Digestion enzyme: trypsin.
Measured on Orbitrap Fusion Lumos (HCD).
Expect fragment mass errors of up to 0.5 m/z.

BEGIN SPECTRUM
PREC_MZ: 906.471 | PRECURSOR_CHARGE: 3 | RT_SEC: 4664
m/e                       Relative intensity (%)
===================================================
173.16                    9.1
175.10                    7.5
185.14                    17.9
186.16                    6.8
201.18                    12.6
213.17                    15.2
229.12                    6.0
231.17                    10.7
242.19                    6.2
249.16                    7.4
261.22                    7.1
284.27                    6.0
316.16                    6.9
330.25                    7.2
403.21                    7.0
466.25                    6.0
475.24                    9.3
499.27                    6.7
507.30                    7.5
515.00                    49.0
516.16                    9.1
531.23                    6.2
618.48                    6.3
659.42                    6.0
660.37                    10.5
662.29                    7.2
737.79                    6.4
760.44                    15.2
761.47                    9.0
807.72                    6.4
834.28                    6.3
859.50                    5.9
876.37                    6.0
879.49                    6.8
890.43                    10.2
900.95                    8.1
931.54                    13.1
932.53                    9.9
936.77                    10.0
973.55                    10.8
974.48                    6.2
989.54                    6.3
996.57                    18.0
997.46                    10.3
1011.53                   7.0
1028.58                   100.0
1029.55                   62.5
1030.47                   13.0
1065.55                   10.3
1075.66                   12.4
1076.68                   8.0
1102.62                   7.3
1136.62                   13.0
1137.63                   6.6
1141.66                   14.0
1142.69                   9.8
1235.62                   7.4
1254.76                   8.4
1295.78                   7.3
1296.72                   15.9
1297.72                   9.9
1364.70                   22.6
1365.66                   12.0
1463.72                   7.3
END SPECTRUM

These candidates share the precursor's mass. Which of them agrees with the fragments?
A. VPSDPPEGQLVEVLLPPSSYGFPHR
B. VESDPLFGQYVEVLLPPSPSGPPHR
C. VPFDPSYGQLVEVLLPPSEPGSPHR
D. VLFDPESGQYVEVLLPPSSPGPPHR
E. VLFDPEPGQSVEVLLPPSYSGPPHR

Selected: D, VLFDPESGQYVEVLLPPSSPGPPHR.

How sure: high
What each peak is: 175.10: y1+, 660.37: y6+, 931.54: y9+, 466.25: y9++, 1028.58: y10+, 515.00: y10++, 1141.66: y11+, 1254.76: y12+, 213.17: b2+, 475.24: b4+, 973.55: b9+, 1136.62: b10+, 1235.62: b11+, 1364.70: b12+, 1463.72: b13+, 1011.53: y10-NH3+, 185.14: a2+, 760.44: a7+, 932.53: y9+ 13C, 974.48: b9+ 13C, 1137.63: b10+ 13C, 1142.69: y11+ 13C, 1365.66: b12+ 13C